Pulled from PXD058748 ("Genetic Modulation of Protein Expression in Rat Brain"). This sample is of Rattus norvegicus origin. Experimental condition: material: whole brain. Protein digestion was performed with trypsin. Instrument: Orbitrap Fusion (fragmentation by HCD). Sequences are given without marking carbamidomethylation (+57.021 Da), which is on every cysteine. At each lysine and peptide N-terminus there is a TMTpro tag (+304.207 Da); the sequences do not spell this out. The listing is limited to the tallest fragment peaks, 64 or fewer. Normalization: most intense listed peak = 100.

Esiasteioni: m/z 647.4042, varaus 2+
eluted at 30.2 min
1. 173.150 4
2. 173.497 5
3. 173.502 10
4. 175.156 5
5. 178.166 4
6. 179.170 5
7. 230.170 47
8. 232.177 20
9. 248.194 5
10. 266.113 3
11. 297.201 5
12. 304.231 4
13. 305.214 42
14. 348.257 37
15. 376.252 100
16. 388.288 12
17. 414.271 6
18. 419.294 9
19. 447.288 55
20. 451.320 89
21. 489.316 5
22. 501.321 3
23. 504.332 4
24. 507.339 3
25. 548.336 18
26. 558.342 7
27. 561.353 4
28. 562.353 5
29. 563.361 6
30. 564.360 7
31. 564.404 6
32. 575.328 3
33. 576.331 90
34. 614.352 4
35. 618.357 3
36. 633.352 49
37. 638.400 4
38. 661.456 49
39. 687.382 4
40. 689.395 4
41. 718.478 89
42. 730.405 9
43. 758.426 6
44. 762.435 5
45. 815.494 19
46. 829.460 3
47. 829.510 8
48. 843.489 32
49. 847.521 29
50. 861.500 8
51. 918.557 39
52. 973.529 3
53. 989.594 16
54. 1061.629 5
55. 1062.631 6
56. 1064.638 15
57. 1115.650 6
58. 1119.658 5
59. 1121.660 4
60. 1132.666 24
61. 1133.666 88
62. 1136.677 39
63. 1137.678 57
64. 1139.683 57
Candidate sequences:
  AAEGPIK	0.60
  AAGEPIK	0.15
Two adjacent residues could be the other way round.
Measured neutral mass: 1292.794 Da
Annotated peaks (first sequence): 305.214 -> tag ion; 348.257 -> a1; 376.252 -> b1; 419.294 -> a2; 447.288 -> b2; 451.320 -> y1; 548.336 -> a3; 564.404 -> y2; 576.331 -> b3; 633.352 -> b4; 638.400 -> precursor-18^2; 661.456 -> y3; 718.478 -> y4; 730.405 -> b5; 815.494 -> a6; 829.510 -> y5-18; 843.489 -> b6; 847.521 -> y5; 918.557 -> y6